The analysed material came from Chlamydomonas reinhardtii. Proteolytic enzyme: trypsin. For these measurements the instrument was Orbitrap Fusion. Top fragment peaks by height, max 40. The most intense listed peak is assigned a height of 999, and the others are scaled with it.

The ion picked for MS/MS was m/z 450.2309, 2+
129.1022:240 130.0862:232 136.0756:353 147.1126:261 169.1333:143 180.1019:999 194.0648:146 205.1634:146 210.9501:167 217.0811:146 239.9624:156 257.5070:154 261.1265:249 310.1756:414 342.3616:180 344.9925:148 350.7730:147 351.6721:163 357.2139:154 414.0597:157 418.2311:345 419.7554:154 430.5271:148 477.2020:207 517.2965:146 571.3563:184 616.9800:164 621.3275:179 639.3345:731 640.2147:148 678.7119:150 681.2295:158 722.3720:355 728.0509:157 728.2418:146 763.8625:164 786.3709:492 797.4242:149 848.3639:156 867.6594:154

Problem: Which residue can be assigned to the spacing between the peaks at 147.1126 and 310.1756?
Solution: Gap: 163.0630 | Match: tyrosine (Y) | Residue mass: 163.0633

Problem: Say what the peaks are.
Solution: 147.1126 [y1], 310.1756 [y2], 639.3345 [y5], 786.3709 [y6], 261.1265 [b2], 477.2020 [b4], 129.1022 [y1-H2O], 130.0862 [y1-NH3], 621.3275 [y5-H2O], 722.3720 [y6-CH4SO], 418.2311 [prec-CH4SO++], 136.0756 [imm. Y]

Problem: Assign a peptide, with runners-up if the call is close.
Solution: LM(ox)SELYK - almost certain, 99%

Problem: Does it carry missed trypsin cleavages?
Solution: It has none.